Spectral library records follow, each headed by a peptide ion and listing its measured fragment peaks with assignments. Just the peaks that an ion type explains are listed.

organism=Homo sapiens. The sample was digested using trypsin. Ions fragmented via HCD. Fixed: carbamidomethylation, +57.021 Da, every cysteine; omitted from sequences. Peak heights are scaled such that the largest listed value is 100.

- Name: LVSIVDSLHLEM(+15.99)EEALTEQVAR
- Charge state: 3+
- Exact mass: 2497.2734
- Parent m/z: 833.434
picco 173.129 int. 26 "int(SI-CO)"
picco 175.119 int. 15 "y1"
picco 185.165 int. 100 "a2"
picco 201.124 int. 9 "int(SI)"
picco 213.160 int. 51 "b2"
picco 246.155 int. 8 "y2"
picco 282.181 int. 40 "b3-H2O"
picco 300.192 int. 27 "b3"
picco 345.223 int. 8 "y3"
picco 473.285 int. 26 "y4"
picco 602.325 int. 33 "y5"
picco 703.368 int. 66 "y6"
picco 816.459 int. 53 "y7"
picco 887.495 int. 39 "y8"
picco 993.973 int. 13 "y17++"
picco 1011.509 int. 11 "y18-CH4SO++"
picco 1016.529 int. 10 "y9"
picco 1043.501 int. 46 "y18++"
picco 1100.048 int. 12 "y19++"
picco 1135.059 int. 13 "y20-NH3++"
picco 1143.572 int. 76 "y20++"
picco 1228.615 int. 13 "y11-CH4SO"
picco 1357.652 int. 11 "y12-CH4SO"
picco 1421.666 int. 22 "y12"
picco 2268.135 int. 10 "y20-H2O"
Probability correct: 0.99

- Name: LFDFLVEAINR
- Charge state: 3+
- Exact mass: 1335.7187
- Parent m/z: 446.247
picco 102.056 int. 23 "imm. E"
picco 112.087 int. 4 "imm. R-NH3"
picco 120.081 int. 63 "imm. F"
picco 157.133 int. 15 "int(AI-CO)"
picco 158.093 int. 8 "y1-NH3"
picco 173.092 int. 5 "int(EA-CO)"
picco 175.119 int. 40 "y1"
picco 183.077 int. 5 "int(EA-H2O)"
picco 185.129 int. 7 "int(AI)"
picco 185.165 int. 4 "int(LV-CO)"
picco 201.087 int. 6 "int(EA)"
picco 201.124 int. 7 "int(VE-CO)"
picco 213.160 int. 5 "int(LV)"
picco 229.117 int. 7 "int(VE)"
picco 233.165 int. 41 "a2"
picco 235.108 int. 23 "int(FD-CO)"
picco 261.160 int. 35 "b2"
picco 263.103 int. 43 "int(FD)"
picco 272.135 int. 32 "y2-NH3"
picco 289.162 int. 47 "y2"
picco 376.187 int. 87 "b3"
picco 385.217 int. 7 "y3-NH3"
picco 402.246 int. 42 "y3"
picco 410.170 int. 24 "int(FDF)"
picco 456.257 int. 4 "y4-NH3"
picco 473.283 int. 83 "y4"
picco 489.273 int. 8 "int(FLVE)"
picco 495.260 int. 22 "a4"
picco 523.256 int. 15 "b4"
picco 584.315 int. 28 "y5-H2O"
picco 602.325 int. 100 "y5"
picco 608.344 int. 8 "a5"
picco 636.334 int. 5 "b5"
picco 701.393 int. 19 "y6"
picco 814.473 int. 4 "y7"
Probability correct: 0.99